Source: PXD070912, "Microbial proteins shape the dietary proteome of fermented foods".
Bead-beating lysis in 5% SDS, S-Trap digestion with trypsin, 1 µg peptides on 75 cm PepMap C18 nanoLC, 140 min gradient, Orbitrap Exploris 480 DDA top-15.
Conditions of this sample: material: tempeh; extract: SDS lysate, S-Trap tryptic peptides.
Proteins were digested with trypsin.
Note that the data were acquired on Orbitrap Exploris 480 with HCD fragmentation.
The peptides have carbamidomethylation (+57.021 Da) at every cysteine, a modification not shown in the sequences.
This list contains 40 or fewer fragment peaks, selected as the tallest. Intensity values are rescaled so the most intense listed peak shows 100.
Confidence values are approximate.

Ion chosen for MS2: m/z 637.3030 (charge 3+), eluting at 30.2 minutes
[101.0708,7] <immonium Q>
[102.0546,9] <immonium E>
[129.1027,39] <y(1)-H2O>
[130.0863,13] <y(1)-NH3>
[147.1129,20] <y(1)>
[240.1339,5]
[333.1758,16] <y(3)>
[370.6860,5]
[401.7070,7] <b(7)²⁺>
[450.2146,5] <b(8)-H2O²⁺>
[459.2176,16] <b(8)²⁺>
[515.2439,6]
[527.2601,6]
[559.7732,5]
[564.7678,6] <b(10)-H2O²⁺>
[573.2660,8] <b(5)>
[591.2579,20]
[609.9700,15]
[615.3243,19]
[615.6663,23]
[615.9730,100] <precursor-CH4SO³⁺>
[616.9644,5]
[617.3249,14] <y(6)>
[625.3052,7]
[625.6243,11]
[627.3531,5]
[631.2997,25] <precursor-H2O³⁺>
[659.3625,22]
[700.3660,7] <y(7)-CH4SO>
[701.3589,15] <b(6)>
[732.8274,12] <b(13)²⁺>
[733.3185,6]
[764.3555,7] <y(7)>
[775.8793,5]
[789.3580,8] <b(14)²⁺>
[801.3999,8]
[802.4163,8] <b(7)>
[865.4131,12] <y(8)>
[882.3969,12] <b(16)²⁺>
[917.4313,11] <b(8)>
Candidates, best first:
1) GRTEEKTN[Deamidated]QTM[Oxidation]GNIGEK	confident, 98%
Elemental formula: C75H128N24O32S | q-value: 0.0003 | Observed mass: 1908.887 Da | Order not fixed by the main ion series: G1-E5, G12-N13, G15-E16